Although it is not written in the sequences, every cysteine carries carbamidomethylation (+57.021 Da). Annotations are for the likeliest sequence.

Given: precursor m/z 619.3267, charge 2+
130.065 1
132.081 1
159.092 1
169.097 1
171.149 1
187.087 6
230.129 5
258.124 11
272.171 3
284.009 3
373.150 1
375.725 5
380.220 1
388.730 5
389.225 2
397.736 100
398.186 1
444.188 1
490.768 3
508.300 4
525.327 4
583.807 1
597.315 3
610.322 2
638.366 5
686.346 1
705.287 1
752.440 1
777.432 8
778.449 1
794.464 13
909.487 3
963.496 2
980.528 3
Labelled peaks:
W immonium	159.092
internal-PA	169.097
a(2)	230.129
b(2)	258.124
y(2)	272.171
internal-WAD	373.150
y(7)-H2O^2	388.730
y(7)-NH3^2	389.225
y(7)^2	397.736
b(4)	444.188
y(9)^2	490.768
y(4)-NH3	508.300
y(4)	525.327
y(10)^2	583.807
precursor-H2O^2	610.322
y(7)-NH3	777.432
y(7)	794.464
y(8)	909.487
y(9)-NH3	963.496
y(9)	980.528
First choice: AWADPATPRPR
ID confidence: very strong, 99%
Theoretical neutral mass: 1236.6364 Da
Precursor error: +2.0 ppm
Share of listed intensity explained: 84%
Backbone bonds with an ion: 6 of 10
Protein match: Tuberoinfundibular peptide of 39 residues (PTH2, Q96A98)
Organism: Homo sapiens

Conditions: The biological material was derived from Homo sapiens. The peptides result from digestion with trypsin. Fragmented using HCD.